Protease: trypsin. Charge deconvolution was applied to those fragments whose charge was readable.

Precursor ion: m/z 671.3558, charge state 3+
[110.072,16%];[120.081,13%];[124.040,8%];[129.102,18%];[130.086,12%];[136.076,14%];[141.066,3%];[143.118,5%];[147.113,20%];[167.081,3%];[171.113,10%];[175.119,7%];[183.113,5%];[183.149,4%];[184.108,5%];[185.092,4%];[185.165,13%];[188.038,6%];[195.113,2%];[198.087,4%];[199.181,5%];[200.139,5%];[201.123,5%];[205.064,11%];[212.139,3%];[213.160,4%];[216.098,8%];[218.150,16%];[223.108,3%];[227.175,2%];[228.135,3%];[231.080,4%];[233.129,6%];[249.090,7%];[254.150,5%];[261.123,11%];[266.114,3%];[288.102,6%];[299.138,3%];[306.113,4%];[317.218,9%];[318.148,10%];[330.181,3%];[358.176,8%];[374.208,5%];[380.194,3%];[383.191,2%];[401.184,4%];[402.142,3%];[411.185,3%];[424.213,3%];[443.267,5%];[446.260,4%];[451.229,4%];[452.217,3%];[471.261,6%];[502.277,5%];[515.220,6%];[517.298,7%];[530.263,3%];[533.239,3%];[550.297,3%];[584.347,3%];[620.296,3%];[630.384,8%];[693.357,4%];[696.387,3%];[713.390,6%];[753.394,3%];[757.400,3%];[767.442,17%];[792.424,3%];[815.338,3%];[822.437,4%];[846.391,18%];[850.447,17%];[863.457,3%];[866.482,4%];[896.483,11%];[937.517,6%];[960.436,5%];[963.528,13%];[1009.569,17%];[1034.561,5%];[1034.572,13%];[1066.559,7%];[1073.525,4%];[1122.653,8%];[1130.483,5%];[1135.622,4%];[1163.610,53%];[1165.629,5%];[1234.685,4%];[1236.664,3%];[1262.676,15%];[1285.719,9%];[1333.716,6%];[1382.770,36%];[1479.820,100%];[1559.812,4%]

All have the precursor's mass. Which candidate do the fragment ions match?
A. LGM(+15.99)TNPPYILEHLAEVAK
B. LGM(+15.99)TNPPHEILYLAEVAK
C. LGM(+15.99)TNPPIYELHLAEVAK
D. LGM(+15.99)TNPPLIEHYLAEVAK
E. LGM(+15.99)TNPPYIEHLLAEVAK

Option: A; peptide: LGM(+15.99)TNPPYILEHLAEVAK. Matched b and y fragment ions: 16 for A, 12 for B, 14 for C, 12 for D and 14 for E.

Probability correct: 99%
Ions assigned: 110.072 (imm. H); 129.102 (y1-H2O); 130.086 (y1-NH3); 136.076 (imm. Y); 143.118 (a2); 147.113 (y1); 171.113 (b2); 195.113 (internal-PP); 198.087 (internal-TN-H2O); 199.181 (internal-IL-CO); 200.139 (y2-H2O); 201.123 (y2-NH3); 205.064 (internal-GM(+15.99)); 216.098 (internal-TN); 218.150 (y2); 227.175 (internal-IL); 231.080 (internal-M(+15.99)T-H2O); 233.129 (internal-PY-CO); 249.090 (internal-M(+15.99)T); 254.150 (b3-CH4SO); 261.123 (internal-PY); 288.102 (internal-GM(+15.99)T-H2O); 306.113 (internal-GM(+15.99)T); 317.218 (y3); 318.148 (b3); 358.176 (internal-PPY); 374.208 (internal-PYI); 380.194 (internal-LEH); 401.184 (b4-H2O); 446.260 (y4); 451.229 (internal-EHLA); 471.261 (internal-PPYI); 517.298 (y5); 533.239 (b5); 584.347 (internal-PPYIL); 630.384 (y6); 713.390 (internal-PPYILE); 753.394 (internal-PYILEH); 767.442 (y7); 896.483 (y8); 1009.569 (y9); 1122.653 (y10); 1285.719 (y11); 1382.770 (y12); 1479.820 (y13)